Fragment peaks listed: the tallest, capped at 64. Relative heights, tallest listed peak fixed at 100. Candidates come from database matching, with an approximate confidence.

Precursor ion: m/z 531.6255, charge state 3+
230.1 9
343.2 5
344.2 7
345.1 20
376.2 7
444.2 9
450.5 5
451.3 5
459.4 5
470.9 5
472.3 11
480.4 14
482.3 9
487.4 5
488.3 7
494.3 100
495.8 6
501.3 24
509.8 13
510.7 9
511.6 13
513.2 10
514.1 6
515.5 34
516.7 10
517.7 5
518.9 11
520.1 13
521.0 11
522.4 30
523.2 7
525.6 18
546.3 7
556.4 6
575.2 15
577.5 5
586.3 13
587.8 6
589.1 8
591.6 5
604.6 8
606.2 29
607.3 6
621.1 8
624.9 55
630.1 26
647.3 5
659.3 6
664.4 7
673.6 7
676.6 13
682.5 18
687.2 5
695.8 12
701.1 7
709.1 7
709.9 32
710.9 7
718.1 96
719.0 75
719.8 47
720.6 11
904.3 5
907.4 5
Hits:
1. (+229.16)-DVWK(+229.16)PSSC(+57.02)R, probability 99%
Formula: C64[13C]8H115N17[15N]2O19S | Monoisotopic mass: 1591.8546 Da | Explained intensity: 33% | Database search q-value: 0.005 | Species: Mus musculus | Precursor neutral mass: 1591.855 Da
Annotated peaks:
230.1 9 none
343.2 5 none
344.2 7 none
345.1 20 b1
376.2 7 none
444.2 9 b2
450.5 5 none
451.3 5 none
459.4 5 none
470.9 5 none
472.3 11 none
480.4 14 none
482.3 9 y6 2+
487.4 5 none
488.3 7 none
494.3 100 b4 2+
495.8 6 none
501.3 24 none
509.8 13 none
510.7 9 none
511.6 13 none
513.2 10 none
514.1 6 none
515.5 34 none
516.7 10 none
517.7 5 none
518.9 11 none
520.1 13 none
521.0 11 none
522.4 30 none
523.2 7 none
525.6 18 prec-H2O 3+
546.3 7 none
556.4 6 none
575.2 15 y7 2+
577.5 5 none
586.3 13 b6 2+
587.8 6 none
589.1 8 none
591.6 5 none
604.6 8 none
606.2 29 y5
607.3 6 y5 isotope
621.1 8 none
624.9 55 y8 2+
630.1 26 b7 2+ or b3
647.3 5 none
659.3 6 none
664.4 7 none
673.6 7 none
676.6 13 none
682.5 18 none
687.2 5 none
695.8 12 none
701.1 7 none
709.1 7 none
709.9 32 b8 2+
710.9 7 none
718.1 96 none
719.0 75 none
719.8 47 none
720.6 11 none
904.3 5 none
907.4 5 none

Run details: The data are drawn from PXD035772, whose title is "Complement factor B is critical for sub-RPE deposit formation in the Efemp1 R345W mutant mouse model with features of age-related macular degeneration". The sample was obtained from Mus musculus. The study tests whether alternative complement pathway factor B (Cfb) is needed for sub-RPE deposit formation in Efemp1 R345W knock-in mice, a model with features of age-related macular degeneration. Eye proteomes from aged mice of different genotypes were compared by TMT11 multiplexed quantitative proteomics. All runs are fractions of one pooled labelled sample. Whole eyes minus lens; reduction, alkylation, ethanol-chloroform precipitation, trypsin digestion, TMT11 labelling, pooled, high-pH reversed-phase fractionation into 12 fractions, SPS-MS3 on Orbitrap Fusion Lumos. Digest: trypsin. Tandem mass spectra were obtained on Orbitrap Fusion Lumos by means of CID fragmentation. Fragment masses are of low resolution, good to about 0.5 m/z.